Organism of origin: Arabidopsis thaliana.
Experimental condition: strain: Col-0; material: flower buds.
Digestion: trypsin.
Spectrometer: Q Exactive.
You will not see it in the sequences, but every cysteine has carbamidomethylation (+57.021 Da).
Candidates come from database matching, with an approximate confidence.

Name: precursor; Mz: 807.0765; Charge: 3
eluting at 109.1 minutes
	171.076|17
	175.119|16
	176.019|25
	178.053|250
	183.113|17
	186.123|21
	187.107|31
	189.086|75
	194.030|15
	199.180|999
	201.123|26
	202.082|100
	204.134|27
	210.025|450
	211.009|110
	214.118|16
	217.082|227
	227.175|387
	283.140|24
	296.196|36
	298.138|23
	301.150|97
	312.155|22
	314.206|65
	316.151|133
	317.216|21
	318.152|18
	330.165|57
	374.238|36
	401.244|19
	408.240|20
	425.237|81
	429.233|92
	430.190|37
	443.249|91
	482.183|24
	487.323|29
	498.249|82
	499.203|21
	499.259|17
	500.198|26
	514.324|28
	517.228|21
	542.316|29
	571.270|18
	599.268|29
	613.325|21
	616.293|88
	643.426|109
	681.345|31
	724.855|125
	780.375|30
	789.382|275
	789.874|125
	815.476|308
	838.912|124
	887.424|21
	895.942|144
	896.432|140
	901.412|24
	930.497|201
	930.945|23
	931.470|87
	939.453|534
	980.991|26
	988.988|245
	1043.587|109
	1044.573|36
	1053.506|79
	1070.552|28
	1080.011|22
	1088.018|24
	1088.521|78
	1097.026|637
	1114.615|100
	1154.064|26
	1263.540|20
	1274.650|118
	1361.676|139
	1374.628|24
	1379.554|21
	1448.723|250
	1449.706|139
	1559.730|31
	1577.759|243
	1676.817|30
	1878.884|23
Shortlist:
  LISEVSNVESSCALDGDRLGLGK	99%
Matched intensity: 77%
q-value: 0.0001
Measured neutral mass: 2418.208 Da
Ion assignments: 199.180 is a2, 1097.026 is y21^2, 939.453 is y18^2, 227.175 is b2, 815.476 is y8, 789.382 is y15^2, 1448.723 is y14, 988.988 is y19^2, 1577.759 is y15, 217.082 is SE internal, 930.497 is y9, 895.942 is y17^2, 1361.676 is y13, 316.151 is SEV internal, 724.855 is y14^2, 838.912 is y16^2, 1274.650 is y12, 643.426 is y6, 1043.587 is y10, 202.082 is SN internal, 1114.615 is y11, 301.150 is VSN internal, 429.233 is ISEV internal, 443.249 is b4, 425.237 is b4-H2O, 1053.506 is y20^2, 1088.521 is y21-NH3^2, 189.086 is SE-CO internal, 314.206 is b3, 330.165 is ISE internal, 430.190 is EVSN internal, 296.196 is b3-H2O, 374.238 is y4, 1559.730 is y15-H2O, 187.107 is y2-NH3, 681.345 is y13^2, 1676.817 is y16, 780.375 is y15-H2O^2, 487.323 is y5, 542.316 is b5, 514.324 is a5, 204.134 is y2, 201.123 is IS internal, 1088.018 is y21-H2O^2, 283.140 is VSN-H2O internal, 298.138 is SEV-H2O internal, 930.945 is y18-NH3^2, 312.155 is ISE-H2O internal, 887.424 is y17-NH3^2, 186.123 is y2-H2O, 317.216 is y3, 408.240 is y8^2, 183.113 is IS-H2O internal, 214.118 is NV internal